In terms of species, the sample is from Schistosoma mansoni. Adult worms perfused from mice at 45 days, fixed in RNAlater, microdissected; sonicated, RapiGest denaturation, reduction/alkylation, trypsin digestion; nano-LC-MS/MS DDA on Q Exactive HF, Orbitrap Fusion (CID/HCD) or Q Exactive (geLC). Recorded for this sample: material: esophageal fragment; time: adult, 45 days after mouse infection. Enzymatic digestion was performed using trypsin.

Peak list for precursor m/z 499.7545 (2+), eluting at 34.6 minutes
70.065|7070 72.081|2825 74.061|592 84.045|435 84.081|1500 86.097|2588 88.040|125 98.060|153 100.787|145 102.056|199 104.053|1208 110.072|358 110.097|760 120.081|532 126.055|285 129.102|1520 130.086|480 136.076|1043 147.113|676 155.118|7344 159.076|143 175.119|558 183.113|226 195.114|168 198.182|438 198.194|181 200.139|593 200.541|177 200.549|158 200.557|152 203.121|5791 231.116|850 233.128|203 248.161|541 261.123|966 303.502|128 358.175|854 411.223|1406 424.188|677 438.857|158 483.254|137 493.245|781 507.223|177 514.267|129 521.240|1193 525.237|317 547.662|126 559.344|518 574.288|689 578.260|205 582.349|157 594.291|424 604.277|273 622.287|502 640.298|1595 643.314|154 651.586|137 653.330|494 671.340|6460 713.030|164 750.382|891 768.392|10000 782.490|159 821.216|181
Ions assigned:
mz,ion
147.113,y1
248.161,y2
411.223,y3
574.288,y4
671.340,y5
768.392,y6
231.116,b2
129.102,y1-H2O
130.086,y1-NH3
653.330,y5-H2O
750.382,y6-H2O
203.121,a2
195.114,internal PP
233.128,internal PY-CO
261.123,internal PY
358.175,internal PPY
424.188,internal PYY
521.240,internal PPYY
525.237,internal PYYT
622.287,internal PPYYT
70.065,immonium P
72.081,immonium V
74.061,immonium T
84.081,immonium K-NH3
104.053,immonium M
136.076,immonium Y
Peptide matches:
1. VMPPYYTK | almost certain
Modifications: none | Theoretical neutral mass: 997.4943 Da | Precursor error: +0.2 ppm | Share of listed intensity explained: 70% | Cleavages seen: 6 of 7 | Organism: Schistosoma mansoni | Neutral mass: 997.494 Da | Order taken from the database: V1-M2